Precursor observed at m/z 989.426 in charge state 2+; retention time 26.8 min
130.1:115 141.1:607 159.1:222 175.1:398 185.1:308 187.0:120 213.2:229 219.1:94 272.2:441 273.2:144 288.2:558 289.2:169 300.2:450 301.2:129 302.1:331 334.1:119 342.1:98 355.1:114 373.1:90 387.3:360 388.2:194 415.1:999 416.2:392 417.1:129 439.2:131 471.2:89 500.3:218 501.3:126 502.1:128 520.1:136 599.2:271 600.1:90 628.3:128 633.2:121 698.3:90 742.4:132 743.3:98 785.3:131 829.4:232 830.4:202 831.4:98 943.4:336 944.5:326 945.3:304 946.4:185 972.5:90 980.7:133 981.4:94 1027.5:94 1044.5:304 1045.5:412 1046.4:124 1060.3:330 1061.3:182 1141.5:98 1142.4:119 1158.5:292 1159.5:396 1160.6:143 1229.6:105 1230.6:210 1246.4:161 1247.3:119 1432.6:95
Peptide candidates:
* VIEENFWDC(+57.02)SVC(+57.02)TYR, probability 0.99
PTMs: carbamidomethylation on C9 and carbamidomethylation on C12
Molecular formula: C86H124N22O28S2
Share of listed intensity explained: 25%
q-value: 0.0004
From protein: GEO03726p1 (RYBP, Q9W215)
Location: 17-31
Species: Drosophila melanogaster
Neutral mass: 1976.837 Da
Order taken from the database: V1-I2, N5-F6, T13-Y14
Ions assigned:
imm W 159.1
y1 175.1
a2 185.1
b2 213.2
b3 342.1
y3 439.2
b4 471.2
y4 599.2
y4 iso1 600.1
y5 698.3
y6 785.3
y7 945.3
y7 iso1 946.4
p-H2O(2+) 980.7
y8 1060.3
y8 iso1 1061.3
y9 1246.4
y9 iso1 1247.3

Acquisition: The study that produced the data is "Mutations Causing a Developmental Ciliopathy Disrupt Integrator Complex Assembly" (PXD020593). Organisms in this study: Drosophila melanogaster and Homo sapiens. Sample details: strain: S2. The proteins were cleaved with trypsin. Which instrument? Orbitrap Fusion. Fragment m/z values are accurate only to about 0.5.